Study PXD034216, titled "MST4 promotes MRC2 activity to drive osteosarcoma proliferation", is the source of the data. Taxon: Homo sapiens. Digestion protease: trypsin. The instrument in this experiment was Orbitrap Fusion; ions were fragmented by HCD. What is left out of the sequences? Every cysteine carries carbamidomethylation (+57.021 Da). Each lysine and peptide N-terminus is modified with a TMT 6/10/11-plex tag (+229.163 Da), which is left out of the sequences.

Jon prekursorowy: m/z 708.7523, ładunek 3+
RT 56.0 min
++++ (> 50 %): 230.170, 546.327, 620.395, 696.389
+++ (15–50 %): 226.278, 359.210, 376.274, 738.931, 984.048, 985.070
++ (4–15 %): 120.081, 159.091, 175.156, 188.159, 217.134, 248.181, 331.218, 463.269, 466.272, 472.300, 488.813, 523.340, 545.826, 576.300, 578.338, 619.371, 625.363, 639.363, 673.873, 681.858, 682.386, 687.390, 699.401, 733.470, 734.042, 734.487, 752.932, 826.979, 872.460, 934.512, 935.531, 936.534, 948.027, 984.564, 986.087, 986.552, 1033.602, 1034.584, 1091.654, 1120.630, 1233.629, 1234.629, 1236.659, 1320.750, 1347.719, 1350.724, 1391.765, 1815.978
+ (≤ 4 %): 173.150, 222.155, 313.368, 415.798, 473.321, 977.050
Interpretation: ELFKDWNIPFK - 99%
Modified residues: only the fixed ones; Chemical formula: C95[13C]12H161N18[15N]3O23; Calculated mass: 2123.2388 Da; Error: -1.7 ppm; Backbone bonds with an ion: 10 of 10; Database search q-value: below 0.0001; Taxon: Homo sapiens; Neutral mass: 2123.235 Da; Order not shown by the fragments: none
Peak identities:
120.081	imm(F)
159.091	imm(W)
230.170	tag ion
331.218	a1
359.210	b1
376.274	y1
472.300	b2
488.813	b4^2+
523.340	y2
546.327	b5^2+
619.371	b3
620.395	y3
639.363	b6^2+
687.390	b7-18^2+
696.389	b7^2+
733.470	y4
752.932	b8^2+
826.979	y9^2+
1033.602	y6
1091.654	b5
1391.765	b7